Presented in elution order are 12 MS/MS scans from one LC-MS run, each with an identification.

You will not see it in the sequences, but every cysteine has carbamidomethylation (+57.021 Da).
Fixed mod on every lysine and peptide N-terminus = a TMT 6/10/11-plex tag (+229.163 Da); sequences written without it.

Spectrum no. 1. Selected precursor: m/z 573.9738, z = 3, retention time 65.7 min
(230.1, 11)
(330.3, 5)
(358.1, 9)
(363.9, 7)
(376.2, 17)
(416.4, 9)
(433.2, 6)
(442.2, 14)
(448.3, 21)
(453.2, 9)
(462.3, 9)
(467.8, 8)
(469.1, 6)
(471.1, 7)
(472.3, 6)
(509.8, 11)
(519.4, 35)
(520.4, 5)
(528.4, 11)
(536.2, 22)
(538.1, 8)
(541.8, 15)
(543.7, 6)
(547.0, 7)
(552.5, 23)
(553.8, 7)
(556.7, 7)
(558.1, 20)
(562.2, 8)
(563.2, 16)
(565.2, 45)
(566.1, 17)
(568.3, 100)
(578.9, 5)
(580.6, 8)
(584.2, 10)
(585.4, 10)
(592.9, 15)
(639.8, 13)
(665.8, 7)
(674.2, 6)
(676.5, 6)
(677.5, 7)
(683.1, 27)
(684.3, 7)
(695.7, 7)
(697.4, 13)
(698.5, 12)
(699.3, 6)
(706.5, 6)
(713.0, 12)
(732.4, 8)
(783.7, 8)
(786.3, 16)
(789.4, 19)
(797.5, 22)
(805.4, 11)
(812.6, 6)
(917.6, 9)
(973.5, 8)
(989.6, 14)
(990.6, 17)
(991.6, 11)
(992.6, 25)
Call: VLPCSHNFCK 0.99
Formula: C70[13C]8H124N18[15N]2O19S2
Assigned peaks:
376.2	y1+
442.2	b2+
453.2	b6-H2O++
462.3	b6++
467.8	y5++
519.4	b7++
536.2	y2+
568.3	precursor-H2O+++
592.9	b8++
639.8	y8++
699.3	b4+
786.3	b5+
797.5	y4+

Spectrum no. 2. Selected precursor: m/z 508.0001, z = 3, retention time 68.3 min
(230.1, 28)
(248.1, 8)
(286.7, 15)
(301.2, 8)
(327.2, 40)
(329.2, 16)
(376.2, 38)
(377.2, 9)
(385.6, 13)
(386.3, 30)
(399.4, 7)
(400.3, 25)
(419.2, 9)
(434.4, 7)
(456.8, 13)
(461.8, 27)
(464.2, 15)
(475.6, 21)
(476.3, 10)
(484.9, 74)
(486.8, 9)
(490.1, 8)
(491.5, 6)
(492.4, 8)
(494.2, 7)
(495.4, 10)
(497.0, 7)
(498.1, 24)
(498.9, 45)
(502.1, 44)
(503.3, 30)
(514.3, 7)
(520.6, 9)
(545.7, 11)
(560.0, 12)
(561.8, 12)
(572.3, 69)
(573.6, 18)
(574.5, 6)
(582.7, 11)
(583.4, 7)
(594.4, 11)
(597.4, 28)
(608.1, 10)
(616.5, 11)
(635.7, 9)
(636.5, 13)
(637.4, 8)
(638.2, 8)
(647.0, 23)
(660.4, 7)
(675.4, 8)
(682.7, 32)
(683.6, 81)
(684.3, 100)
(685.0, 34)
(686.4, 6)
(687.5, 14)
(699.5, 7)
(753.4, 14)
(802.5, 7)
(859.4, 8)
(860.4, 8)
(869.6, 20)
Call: VAPRPSIPVK 0.99
Formula: C65[13C]8H126N16[15N]2O16
Assigned peaks:
286.7	y3++
301.2	a1+
327.2	b4++
329.2	b1+
376.2	y1+
377.2	y1+ 13C
400.3	b2+
419.2	b6++
476.3	b7++
502.1	precursor-H2O+++
561.8	y8++
572.3	y3+
597.4	y9++
869.6	y6+

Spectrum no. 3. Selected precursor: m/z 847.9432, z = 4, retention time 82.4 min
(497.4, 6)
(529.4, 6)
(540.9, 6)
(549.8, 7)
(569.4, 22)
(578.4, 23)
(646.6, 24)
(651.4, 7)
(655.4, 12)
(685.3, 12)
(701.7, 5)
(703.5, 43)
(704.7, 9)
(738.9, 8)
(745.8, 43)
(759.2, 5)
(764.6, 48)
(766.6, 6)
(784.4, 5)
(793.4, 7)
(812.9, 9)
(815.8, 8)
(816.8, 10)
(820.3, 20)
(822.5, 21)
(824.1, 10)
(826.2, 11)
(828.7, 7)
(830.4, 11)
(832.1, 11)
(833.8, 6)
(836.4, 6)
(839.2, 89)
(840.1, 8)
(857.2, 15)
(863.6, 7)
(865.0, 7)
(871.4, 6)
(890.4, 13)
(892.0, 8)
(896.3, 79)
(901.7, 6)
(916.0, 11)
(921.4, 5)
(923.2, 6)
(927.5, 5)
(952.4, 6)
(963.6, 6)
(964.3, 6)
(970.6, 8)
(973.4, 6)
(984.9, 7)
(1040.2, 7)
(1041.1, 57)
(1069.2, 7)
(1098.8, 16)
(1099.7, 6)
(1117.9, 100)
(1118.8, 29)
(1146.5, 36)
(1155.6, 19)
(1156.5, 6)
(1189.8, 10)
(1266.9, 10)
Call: TVVSSPGPGSGPGPGTTSGASSPARPATPLVPCR 0.90
Formula: C141[13C]4H239N42[15N]O48S
Assigned peaks:
529.4	b3+
578.4	b11++
685.3	b5-H2O+
703.5	b5+
745.8	y23+++
764.6	y24+++
896.3	y29+++ or b19-H2O++
963.6	y19++
1069.2	y22++
1098.8	b10+
1099.7	b10+ 13C
1117.9	y23++
1146.5	y24++
1155.6	b11+
1156.5	b11+ 13C
1189.8	y25++
1266.9	y27++

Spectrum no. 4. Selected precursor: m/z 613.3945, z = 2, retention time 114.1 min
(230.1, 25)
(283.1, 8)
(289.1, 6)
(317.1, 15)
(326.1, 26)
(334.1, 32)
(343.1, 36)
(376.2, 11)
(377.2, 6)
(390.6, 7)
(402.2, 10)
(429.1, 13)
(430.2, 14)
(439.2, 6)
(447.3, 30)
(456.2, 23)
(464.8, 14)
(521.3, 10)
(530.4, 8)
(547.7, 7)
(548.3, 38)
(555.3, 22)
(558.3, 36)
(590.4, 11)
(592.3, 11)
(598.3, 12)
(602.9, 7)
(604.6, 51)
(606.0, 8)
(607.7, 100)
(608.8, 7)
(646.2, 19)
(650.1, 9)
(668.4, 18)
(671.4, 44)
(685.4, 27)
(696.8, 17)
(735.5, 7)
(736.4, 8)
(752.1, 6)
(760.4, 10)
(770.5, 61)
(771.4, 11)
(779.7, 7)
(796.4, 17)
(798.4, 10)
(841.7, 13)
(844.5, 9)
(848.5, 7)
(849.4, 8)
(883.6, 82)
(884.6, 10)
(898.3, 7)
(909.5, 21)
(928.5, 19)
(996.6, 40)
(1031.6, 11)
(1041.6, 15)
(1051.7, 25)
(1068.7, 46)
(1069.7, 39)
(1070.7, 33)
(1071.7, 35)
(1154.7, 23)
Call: SLQIVLPAR 0.99
Formula: C53[13C]4H101N14[15N]O14
Assigned peaks:
289.1	a1+
317.1	b1+
343.1	y3+
402.2	a2+
430.2	b2+
439.2	y4-NH3+
456.2	y4+
530.4	a3+
555.3	y5+
558.3	b3+
604.6	precursor-H2O++
668.4	y6+
671.4	b4+
770.5	b5+
771.4	b5+ 13C
796.4	y7+
883.6	b6+
884.6	b6+ 13C
909.5	y8+
1051.7	b8+

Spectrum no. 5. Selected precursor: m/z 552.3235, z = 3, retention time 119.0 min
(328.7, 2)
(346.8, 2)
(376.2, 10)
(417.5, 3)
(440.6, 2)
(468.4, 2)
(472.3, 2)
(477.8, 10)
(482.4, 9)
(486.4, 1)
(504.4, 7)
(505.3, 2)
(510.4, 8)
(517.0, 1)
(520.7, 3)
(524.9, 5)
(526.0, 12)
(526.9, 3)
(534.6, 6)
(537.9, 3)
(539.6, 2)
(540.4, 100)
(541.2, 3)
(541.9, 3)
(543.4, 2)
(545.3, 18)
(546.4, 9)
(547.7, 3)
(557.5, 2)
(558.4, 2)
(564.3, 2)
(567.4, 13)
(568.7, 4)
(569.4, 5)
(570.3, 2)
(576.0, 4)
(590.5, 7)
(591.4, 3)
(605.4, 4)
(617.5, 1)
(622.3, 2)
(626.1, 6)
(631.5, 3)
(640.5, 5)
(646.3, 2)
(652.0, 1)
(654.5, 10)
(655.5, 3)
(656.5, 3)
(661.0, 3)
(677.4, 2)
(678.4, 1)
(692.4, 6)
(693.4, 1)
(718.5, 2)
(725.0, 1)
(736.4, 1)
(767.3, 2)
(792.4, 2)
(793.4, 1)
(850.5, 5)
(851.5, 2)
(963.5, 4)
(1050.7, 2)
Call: IYVMNISTQK 0.90
Formula: C69[13C]8H129N15[15N]2O20S
Assigned peaks:
376.2	y1+
482.4	b6++
504.4	y2+
505.3	y2+ 13C
526.0	y7++ or b7++
567.4	b8-H2O++
640.5	b9++
692.4	y4+
693.4	y4+ 13C
850.5	b5+
851.5	b5+ 13C
963.5	b6+

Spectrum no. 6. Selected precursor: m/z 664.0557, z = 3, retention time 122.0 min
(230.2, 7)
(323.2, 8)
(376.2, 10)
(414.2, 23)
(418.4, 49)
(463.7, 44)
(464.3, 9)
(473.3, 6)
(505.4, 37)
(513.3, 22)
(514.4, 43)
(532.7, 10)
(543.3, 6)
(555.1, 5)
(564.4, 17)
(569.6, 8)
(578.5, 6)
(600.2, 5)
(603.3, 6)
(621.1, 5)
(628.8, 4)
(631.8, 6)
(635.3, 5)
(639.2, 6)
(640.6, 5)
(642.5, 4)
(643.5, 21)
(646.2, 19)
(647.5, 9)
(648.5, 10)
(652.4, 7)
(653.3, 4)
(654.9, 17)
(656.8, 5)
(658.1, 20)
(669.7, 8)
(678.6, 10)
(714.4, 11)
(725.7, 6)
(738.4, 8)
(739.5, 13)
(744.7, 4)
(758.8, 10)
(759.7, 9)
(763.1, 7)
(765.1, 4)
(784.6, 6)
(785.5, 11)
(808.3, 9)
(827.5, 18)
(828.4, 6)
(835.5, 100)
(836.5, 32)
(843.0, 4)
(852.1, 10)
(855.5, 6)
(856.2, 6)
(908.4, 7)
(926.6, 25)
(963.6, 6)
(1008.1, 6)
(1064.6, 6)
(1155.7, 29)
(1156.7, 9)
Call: IAVSNIVTQPPQPGAIR 0.99
Formula: C86[13C]4H153N24[15N]O25
Assigned peaks:
414.2	b2+
418.4	y8++
505.4	b8-H2O++
513.3	y5+ or b3+
514.4	b8++
532.7	y10++
569.6	b9-H2O++
578.5	b9++
600.2	b4+
658.1	precursor-H2O+++
714.4	b5+
738.4	y7+
739.5	y14++ or b12++
827.5	b6+
828.4	b6+ 13C
835.5	y8+
836.5	y8+ 13C
843.0	b15-H2O++
852.1	b15++
926.6	b7+
963.6	y9+
1064.6	y10+
1155.7	b9+
1156.7	b9+ 13C

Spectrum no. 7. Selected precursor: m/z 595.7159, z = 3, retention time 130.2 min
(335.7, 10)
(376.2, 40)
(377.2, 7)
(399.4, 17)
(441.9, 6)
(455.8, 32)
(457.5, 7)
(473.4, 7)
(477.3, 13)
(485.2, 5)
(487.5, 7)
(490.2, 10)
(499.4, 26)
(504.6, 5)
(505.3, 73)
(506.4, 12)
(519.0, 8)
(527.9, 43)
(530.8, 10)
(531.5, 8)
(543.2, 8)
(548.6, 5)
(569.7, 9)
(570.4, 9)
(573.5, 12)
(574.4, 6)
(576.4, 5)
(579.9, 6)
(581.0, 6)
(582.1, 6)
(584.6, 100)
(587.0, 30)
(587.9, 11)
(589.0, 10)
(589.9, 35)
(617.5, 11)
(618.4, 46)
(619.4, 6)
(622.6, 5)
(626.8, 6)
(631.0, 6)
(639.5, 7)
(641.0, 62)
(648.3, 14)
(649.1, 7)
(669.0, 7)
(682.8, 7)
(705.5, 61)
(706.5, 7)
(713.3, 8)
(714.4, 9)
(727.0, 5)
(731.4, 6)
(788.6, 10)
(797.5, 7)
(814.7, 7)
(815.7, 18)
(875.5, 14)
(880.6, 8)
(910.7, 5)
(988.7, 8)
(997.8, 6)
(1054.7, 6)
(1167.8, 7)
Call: RVNVVLSGLLEK 0.99
Formula: C75[13C]8H147N19[15N]2O21
Assigned peaks:
376.2	y1+
377.2	y1+ 13C
399.4	b5++
455.8	b6++
499.4	b7++
505.3	y2+
506.4	y2+ 13C
527.9	b8++
584.6	b9++
589.9	precursor-H2O+++
618.4	y3+
619.4	y3+ 13C
641.0	b10++
705.5	b11++
714.4	y4-NH3+
731.4	y4+
788.6	y5+
797.5	b5+
875.5	y6+
910.7	b6+
988.7	y7+
997.8	b7+
1054.7	b8+
1167.8	b9+

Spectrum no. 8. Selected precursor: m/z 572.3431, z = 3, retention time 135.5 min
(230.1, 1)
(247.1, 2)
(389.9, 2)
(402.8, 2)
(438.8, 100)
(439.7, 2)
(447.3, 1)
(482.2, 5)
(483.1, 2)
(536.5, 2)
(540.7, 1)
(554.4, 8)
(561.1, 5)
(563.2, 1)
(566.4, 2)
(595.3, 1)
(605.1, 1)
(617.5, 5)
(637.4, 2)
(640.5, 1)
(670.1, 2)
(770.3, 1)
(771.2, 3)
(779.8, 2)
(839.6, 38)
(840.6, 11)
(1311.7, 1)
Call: RVLYDPFLPPLR 0.90
Formula: C80[13C]4H132N19[15N]O18
Assigned peaks:
438.8	b5++
482.2	y4+
483.1	y4+ 13C
561.1	b7++
617.5	b8++
771.2	b11++
839.6	y7+
840.6	y7+ 13C

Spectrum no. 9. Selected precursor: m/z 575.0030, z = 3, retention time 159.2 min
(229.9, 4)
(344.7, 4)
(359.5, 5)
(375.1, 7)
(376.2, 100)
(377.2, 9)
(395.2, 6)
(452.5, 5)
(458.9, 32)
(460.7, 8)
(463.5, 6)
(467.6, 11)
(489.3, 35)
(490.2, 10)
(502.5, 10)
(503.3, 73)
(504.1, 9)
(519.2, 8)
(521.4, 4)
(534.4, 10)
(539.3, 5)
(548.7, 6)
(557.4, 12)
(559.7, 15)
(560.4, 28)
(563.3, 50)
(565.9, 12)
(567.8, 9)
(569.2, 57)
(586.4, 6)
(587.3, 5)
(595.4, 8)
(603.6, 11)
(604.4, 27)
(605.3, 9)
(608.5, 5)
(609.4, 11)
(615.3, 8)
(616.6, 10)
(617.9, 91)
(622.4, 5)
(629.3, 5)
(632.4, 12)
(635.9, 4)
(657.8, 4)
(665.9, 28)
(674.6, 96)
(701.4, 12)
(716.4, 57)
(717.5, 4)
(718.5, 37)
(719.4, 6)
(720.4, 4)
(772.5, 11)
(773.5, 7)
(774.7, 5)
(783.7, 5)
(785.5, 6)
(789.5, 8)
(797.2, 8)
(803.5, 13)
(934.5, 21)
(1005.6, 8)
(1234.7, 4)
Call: LM[Oxidation]LISMANDLK 0.99
Formula: C70[13C]8H137N15[15N]2O21S2
Assigned peaks:
376.2	y1+
377.2	y1+ 13C
395.2	y5++
458.9	b6-H2O++
460.7	y6++
467.6	b6++
489.3	y2+
490.2	y2+ 13C
503.3	b7++
560.4	b8++
569.2	precursor-H2O+++
586.4	y3-H2O+
604.4	y3+
605.3	y3+ 13C
608.5	y9-H2O++
674.6	b10++
701.4	y4-NH3+
716.4	b4+
717.5	b4+ 13C
718.5	y4+
719.4	y4+ 13C
772.5	y5-NH3+
773.5	y5-NH3+ 13C
785.5	b5-H2O+
789.5	y5+
803.5	b5+
934.5	b6+
1005.6	b7+
1234.7	b9+

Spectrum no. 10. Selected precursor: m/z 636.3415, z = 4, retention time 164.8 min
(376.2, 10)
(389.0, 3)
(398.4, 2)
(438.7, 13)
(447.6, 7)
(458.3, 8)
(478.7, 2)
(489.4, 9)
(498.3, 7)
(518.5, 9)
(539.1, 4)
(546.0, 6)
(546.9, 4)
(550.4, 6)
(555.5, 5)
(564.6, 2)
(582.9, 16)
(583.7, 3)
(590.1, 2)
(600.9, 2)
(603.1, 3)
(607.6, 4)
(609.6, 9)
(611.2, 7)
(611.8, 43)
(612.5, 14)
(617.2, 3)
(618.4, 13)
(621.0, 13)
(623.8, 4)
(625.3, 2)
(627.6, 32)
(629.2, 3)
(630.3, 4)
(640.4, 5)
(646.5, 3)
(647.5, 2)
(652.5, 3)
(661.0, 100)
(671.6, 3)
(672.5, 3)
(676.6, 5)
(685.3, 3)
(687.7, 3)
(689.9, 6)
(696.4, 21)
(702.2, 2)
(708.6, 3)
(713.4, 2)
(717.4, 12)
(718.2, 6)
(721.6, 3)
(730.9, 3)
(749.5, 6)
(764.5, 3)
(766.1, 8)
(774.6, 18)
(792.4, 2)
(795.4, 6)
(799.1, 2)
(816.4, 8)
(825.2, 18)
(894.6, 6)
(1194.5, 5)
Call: FGFLTVTNLGVENMNHYK 0.99
Formula: C111[13C]8H182N26[15N]2O31S
Assigned peaks:
376.2	y1+
518.5	y6++
582.9	y7++
611.8	b9++
661.0	y9++
717.4	y10++
774.6	y11++
795.4	b5+
825.2	y12++
894.6	b6+

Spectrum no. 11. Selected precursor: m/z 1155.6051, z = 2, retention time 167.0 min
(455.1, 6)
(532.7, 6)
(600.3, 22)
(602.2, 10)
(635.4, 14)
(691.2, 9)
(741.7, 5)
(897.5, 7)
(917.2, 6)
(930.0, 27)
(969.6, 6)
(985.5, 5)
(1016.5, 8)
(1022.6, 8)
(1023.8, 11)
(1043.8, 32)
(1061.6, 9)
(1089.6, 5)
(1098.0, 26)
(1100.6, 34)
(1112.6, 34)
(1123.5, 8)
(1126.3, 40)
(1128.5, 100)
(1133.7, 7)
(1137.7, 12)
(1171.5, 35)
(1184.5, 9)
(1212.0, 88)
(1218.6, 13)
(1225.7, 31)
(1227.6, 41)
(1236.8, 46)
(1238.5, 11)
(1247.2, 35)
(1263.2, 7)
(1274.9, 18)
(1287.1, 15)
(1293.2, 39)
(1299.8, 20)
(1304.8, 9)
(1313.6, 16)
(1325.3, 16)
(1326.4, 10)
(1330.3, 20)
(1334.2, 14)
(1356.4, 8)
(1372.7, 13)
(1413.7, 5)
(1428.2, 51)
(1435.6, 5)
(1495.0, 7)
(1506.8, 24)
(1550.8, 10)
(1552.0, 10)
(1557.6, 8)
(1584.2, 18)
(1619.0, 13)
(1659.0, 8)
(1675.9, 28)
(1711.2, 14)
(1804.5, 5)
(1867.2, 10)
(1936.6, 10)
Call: LTGVCPQSNVQFDFLTVR 0.90
Formula: C100[13C]4H165N26[15N]O30S
Assigned peaks:
600.3	b4+
635.4	y5+
897.5	y7+
985.5	b7+
1238.5	y10+
1413.7	b11+
1435.6	y12-H2O+
1550.8	y13+
1552.0	y13+ 13C
1675.9	b13+

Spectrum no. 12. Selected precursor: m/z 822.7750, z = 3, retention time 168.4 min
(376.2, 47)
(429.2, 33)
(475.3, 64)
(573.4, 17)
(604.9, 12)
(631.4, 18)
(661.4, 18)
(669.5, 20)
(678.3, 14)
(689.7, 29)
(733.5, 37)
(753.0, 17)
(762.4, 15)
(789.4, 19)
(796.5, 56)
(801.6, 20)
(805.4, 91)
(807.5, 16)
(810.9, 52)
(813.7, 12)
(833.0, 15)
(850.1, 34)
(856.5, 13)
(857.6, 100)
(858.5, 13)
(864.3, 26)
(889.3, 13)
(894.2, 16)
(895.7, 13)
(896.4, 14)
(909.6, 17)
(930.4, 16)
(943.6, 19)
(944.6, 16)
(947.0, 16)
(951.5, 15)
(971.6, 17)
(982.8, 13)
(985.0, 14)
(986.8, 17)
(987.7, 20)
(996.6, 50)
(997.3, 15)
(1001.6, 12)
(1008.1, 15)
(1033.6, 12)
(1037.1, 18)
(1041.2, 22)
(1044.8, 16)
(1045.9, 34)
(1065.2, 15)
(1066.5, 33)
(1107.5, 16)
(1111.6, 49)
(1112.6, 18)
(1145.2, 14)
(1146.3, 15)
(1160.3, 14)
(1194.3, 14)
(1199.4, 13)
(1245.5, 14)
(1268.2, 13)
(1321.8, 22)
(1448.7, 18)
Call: LCFSLTCPLGSGSPEGVVK 0.99
Formula: C103[13C]8H182N24[15N]2O32S2
Assigned peaks:
376.2	y1+
429.2	y6++
475.3	y2+
573.4	y10++
631.4	y4+
661.4	b9++
678.3	y12++
733.5	b11++
753.0	b12-H2O++
762.4	b12++
796.5	b13-H2O++
805.4	b13++
857.6	y6+
858.5	y6+ 13C
947.0	b16++
951.5	b6+
982.8	y17++
996.6	b17++
1001.6	y8+
1037.1	b18-H2O++
1045.9	b18++
1111.6	b7+
1112.6	b7+ 13C
1321.8	b9+

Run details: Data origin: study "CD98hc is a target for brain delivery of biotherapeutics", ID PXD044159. Species of origin: Homo sapiens. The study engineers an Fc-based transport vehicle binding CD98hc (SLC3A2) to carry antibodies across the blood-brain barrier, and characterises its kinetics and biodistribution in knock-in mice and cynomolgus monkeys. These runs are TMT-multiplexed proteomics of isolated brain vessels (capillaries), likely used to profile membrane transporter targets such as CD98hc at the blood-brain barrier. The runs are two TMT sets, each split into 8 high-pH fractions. The sample was digested using trypsin. Which instrument and fragmentation? Orbitrap Fusion and CID. Fragments were measured at unit resolution, so match them within 0.5 m/z.